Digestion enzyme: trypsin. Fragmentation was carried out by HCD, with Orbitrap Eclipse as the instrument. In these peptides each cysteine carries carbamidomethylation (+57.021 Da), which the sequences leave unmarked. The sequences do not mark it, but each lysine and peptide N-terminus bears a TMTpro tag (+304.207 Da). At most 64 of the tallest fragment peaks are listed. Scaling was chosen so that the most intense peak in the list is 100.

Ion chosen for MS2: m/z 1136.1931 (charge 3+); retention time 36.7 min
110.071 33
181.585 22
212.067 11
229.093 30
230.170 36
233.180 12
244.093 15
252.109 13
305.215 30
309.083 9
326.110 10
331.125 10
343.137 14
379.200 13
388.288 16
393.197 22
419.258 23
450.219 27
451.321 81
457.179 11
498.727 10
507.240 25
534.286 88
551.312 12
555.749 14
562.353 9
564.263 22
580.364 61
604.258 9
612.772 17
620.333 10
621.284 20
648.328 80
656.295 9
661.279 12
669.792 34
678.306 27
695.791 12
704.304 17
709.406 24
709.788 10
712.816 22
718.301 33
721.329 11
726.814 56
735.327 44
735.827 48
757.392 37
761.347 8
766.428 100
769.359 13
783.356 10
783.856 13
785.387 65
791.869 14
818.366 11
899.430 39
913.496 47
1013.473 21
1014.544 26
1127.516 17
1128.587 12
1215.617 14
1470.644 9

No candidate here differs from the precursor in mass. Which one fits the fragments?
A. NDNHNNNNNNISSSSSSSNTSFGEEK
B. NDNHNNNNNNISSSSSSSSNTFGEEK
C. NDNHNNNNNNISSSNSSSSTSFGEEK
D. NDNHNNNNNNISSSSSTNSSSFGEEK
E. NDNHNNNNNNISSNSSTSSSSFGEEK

B, namely NDNHNNNNNNISSSSSSSSNTFGEEK. Ion matches (b and y): 21 for A, 23 for B, 20 for C, 20 for D and 20 for E.

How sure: secure, 99%
Fragment annotation: 110.07 (imm H), 229.09 (int. NN), 252.11 (int. NH), 305.22 (cleaved tag), 343.14 (int. NNN), 393.20 (b4++), 419.26 (b1), 450.22 (b5++), 451.32 (y1), 457.18 (int. NNNN), 498.73 (b6-NH3++), 507.24 (b6++), 534.29 (b2), 555.75 (b7-NH3++), 562.35 (y2-H2O), 564.26 (b7++), 580.36 (y2), 612.77 (b8-NH3++), 620.33 (a3), 621.28 (b8++), 648.33 (b3), 669.79 (b9-NH3++), 678.31 (b9++), 709.41 (y3), 726.81 (b10-NH3++), 735.33 (b10++), 735.83 (b10++ iso1), 757.39 (a4), 766.43 (y4), 783.36 (b11-NH3++), 783.86 (b11-NH3++ iso1), 785.39 (b4), 791.87 (b11++), 899.43 (b5), 913.50 (y5), 1013.47 (b6), 1014.54 (y6), 1127.52 (b7), 1128.59 (y7), 1215.62 (y8)